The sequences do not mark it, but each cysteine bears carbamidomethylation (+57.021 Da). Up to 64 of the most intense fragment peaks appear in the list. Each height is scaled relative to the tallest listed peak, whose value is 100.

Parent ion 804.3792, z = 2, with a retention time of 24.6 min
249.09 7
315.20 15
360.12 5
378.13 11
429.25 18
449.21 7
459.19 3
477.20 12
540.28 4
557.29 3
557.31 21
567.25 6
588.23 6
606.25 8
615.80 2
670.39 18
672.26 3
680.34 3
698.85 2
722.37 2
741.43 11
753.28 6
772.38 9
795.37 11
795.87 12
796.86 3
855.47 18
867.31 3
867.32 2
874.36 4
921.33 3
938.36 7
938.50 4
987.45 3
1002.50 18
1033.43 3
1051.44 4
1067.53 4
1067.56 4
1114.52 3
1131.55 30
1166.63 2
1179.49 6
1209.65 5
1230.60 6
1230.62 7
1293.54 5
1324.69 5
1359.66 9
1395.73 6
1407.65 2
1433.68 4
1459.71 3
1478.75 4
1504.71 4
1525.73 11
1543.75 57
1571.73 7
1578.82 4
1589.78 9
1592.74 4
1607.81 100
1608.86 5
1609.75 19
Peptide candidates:
1. M[Oxidation]TEVEM[Oxidation]NAIQNPAK - very strong
Precursor error: +6.7 ppm
Explained intensity: 52%
Species: Chryseobacterium nematophagum
Observed mass: 1606.744 Da
Identified fragments: b2 = 249.09 | y3 = 315.20 | b3-H2O = 360.12 | b3 = 378.13 | y4 = 429.25 | a4 = 449.21 | b4-H2O = 459.19 | b4 = 477.20 | y5-NH3 = 540.28 | y5 = 557.31 | b5-H2O = 588.23 | b5 = 606.25 | y11²⁺ = 615.80 | y6 = 670.39 | y12²⁺ = 680.34 | y7 = 741.43 | b6 = 753.28 | parent-CH4SO²⁺ = 772.38 | parent-H2O²⁺ = 795.37 | parent-NH3²⁺ = 795.87 | y8 = 855.47 | b7 = 867.32 | b8-CH4SO = 874.36 | b8-NH3 = 921.33 | b8 = 938.36 | y9-CH4SO = 938.50 | b9-CH4SO = 987.45 | y9 = 1002.50 | b9-H2O = 1033.43 | b9 = 1051.44 | y10-NH3 = 1114.52 | y10 = 1131.55 | b10 = 1179.49 | y11 = 1230.62 | b11 = 1293.54 | y12 = 1359.66

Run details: Species sampled: Chryseobacterium nematophagum. Recorded for this sample: material: culture supernatant (secreted proteins); genotype: wild type; time: overnight culture; extract: TCA precipitation. Cleavage enzyme: trypsin. Acquired on timsTOF HT.